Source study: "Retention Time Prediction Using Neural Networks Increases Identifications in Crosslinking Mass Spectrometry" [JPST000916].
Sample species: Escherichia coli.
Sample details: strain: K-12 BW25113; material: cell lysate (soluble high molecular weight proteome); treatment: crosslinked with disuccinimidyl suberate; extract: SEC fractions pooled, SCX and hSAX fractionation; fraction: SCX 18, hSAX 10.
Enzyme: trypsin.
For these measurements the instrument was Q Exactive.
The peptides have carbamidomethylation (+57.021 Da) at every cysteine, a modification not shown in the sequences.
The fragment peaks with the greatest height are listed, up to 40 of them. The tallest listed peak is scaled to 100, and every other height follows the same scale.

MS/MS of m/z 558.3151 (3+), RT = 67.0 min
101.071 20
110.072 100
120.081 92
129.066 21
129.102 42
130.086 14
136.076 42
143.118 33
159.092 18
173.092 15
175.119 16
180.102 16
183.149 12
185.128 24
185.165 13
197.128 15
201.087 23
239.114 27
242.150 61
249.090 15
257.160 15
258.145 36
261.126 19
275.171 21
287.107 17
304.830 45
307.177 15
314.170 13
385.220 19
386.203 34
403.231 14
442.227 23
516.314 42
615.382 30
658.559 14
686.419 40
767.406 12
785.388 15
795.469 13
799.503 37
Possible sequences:
#1 AGIAEIM(ox)TALAVLQQK | 0.99
Mods: oxidation on M7
Theoretical neutral mass: 1671.9229 Da
Share of listed intensity explained: 46%
Bonds covered: 9 of 15
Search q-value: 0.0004
Protein match: Peptidase T (pepT, P65804)
Position in protein: 143-158
Species: Escherichia coli
Measured neutral mass: 1671.923 Da
Explained peaks:
101.071,a2
129.066,b2
129.102,y1-18
130.086,y1-17
242.150,b3
257.160,y2-18
258.145,y2-17
275.171,y2
314.170,int(IAE)
385.220,y3-18
386.203,y3-17
403.231,y3
442.227,b5
516.314,y4
615.382,y5
686.419,y6
785.388,b8-18
799.503,y7